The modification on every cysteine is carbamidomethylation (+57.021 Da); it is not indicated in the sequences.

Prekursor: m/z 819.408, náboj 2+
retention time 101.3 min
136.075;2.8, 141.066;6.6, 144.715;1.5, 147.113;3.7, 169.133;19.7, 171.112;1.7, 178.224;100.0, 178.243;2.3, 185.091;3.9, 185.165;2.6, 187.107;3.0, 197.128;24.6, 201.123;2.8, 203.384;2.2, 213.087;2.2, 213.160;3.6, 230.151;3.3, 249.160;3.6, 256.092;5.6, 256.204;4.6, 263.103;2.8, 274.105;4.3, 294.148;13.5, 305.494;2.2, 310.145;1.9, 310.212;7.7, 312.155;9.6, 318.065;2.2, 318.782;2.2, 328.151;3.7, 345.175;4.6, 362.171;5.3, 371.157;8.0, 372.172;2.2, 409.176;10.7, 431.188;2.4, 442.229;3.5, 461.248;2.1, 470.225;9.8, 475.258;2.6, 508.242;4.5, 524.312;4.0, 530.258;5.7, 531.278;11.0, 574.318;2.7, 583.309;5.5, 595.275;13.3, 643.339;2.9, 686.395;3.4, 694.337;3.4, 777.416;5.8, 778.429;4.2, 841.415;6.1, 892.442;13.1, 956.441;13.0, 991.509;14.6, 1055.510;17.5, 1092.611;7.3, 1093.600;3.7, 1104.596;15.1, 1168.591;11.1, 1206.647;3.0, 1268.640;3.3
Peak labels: 147.11 -> y1 +K | 294.15 -> y2 +M(+15.99) | 409.18 -> y3 +D | 508.24 -> y4 +V | 595.28 -> y5 +S | 841.42 -> y7 +FV | 956.44 -> y8 +D | 1055.51 -> y9 +V | 1168.59 -> y10 +I | 274.11 -> b3 +GTD | 371.16 -> b4 +P | 470.23 -> b5 +V | 583.31 -> b6 +I | 230.15 -> y2-CH4SO | 345.18 -> y3-CH4SO | 531.28 -> y5-CH4SO | 777.42 -> y7-CH4SO | 892.44 -> y8-CH4SO | 991.51 -> y9-CH4SO | 1104.60 -> y10-CH4SO | 141.07 -> b2-H2O | 256.09 -> b3-H2O | 442.23 -> a5 | 310.21 -> PVI internal | 312.16 -> DPV internal | 362.17 -> VDF internal | 475.26 -> IVDF internal | 524.31 -> PVIVD internal
First choice: GTDPVIVDFVSVDM(+15.99)K
Estimated probability: 99%
Other candidates: none
Molecular formula: C72H116N16O25S; Explained intensity: 49%; Measured neutral mass: 1636.801 Da; Order not fixed by the main ion series: G1-D3, F9-V10

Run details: Derived from Arabidopsis thaliana. Sample conditions: strain: Col-0; method: IP-MS, 140 min gradient, Orbitrap. Protease: trypsin. Fragmentation used: HCD.